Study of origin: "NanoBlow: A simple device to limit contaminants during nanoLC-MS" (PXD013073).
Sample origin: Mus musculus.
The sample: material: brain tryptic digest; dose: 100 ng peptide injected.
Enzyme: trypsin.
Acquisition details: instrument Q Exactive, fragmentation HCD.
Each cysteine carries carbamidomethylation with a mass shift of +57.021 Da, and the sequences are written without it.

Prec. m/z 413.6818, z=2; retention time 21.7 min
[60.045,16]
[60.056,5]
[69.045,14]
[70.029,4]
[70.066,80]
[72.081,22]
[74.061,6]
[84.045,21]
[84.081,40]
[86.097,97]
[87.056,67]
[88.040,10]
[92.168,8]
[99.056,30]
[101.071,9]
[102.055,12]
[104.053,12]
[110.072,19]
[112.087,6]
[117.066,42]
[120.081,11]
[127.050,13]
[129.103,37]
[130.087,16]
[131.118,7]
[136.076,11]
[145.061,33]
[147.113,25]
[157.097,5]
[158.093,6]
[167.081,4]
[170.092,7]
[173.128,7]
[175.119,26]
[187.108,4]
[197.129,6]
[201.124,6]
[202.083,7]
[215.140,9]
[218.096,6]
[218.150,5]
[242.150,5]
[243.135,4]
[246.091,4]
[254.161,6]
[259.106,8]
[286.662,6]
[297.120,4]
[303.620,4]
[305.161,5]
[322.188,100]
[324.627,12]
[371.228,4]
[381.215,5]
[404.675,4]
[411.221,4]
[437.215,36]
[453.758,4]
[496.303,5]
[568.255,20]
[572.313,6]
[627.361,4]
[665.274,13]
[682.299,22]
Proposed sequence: GSNMDFR, 99%
PTMs: none | Chemical formula: C33H51N11O12S | Monoisotopic mass: 825.3439 Da | Mass error: +6.2 ppm | Matched intensity: 42% | Cleavages seen: 5 of 6 | Residues whose order the peaks leave open: G1-S2
Fragment assignments: 322.188 (y2), 87.056 (immonium N), 117.066 (a2), 437.215 (y3), 145.061 (b2), 175.119 (y1), 682.299 (y5), 568.255 (y4), 60.045 (immonium S), 665.274 (y5-NH3), 127.050 (b2-H2O), 104.053 (immonium M), 120.081 (immonium F), 88.040 (immonium D), 259.106 (b3), 158.093 (y1-NH3), 112.087 (immonium R-NH3), 305.161 (y2-NH3), 404.675 (prec-H2O^2)